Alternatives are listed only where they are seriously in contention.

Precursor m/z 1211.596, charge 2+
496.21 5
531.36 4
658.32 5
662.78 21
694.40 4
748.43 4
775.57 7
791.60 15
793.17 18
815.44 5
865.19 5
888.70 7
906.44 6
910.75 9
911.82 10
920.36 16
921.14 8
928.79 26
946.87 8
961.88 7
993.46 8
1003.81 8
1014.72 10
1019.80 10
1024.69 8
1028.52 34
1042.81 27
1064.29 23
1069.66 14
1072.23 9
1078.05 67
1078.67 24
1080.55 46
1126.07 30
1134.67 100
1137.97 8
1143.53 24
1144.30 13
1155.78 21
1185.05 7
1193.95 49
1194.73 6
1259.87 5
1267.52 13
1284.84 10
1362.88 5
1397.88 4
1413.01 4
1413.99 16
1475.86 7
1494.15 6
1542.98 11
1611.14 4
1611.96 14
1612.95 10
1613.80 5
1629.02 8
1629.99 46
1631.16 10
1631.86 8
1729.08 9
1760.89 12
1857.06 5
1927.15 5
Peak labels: 662.78 -> y5 | 791.60 -> y6 +E | 928.79 -> y7 +H | 1042.81 -> y8 +N | 1155.78 -> y9 +I | 1284.84 -> y10 +E | 1413.99 -> y11 +E | 1542.98 -> y12 +E | 1629.99 -> y13 +S | 815.44 -> y13^2 | 1729.08 -> y14 +V | 865.19 -> y14^2 | 1857.06 -> y15 +Q | 1080.55 -> y18^2 +SSE | 694.40 -> b6 | 1267.52 -> b11 | 1631.86 -> b14 +INH | 1760.89 -> b15 +E | 1927.15 -> b16 +R(+10) | 1078.05 -> b18^2 +EV | 1134.67 -> b19^2 +L | 910.75 -> y7-H2O | 1024.69 -> y8-H2O | 1611.96 -> y13-H2O | 920.36 -> y15-H2O^2 | 775.57 -> b7-H2O | 1362.88 -> b12-H2O | 1612.95 -> y13-H2O+i | 1631.16 -> y13+i
Potential peptides:
1. YVSSEQVSEEEINHER(+10)EVLK(+8), 0.99
Modifications: a heavy SILAC label on R16 and a heavy SILAC label on K20 | Elemental formula: C90[13C]12H162N22[15N]6O39 | Cleavages seen: 15 of 19 | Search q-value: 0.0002 | From protein: Elongation factor Ts (tsf, A6QGF7) | Location: 192-211 | Species: Staphylococcus aureus | Residues the ladder does not order: Y1-V2, S3-E5, E17-V18

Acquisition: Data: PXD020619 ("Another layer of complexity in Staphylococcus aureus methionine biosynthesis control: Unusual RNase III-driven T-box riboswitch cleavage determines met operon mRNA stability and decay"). The sample was obtained from Staphylococcus aureus subsp. aureus str. Newman. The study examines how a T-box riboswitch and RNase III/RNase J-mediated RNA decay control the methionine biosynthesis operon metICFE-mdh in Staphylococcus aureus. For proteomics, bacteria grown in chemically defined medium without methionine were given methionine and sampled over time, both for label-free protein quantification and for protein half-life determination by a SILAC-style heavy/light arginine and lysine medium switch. The sample: strain: Newman; material: cells; medium: chemically defined medium without methionine; treatment: methionine addition after methionine deprivation; dose: 10 mM methionine. The protein sample was treated with trypsin for digestion. Expect fragment mass errors of up to 0.5 m/z.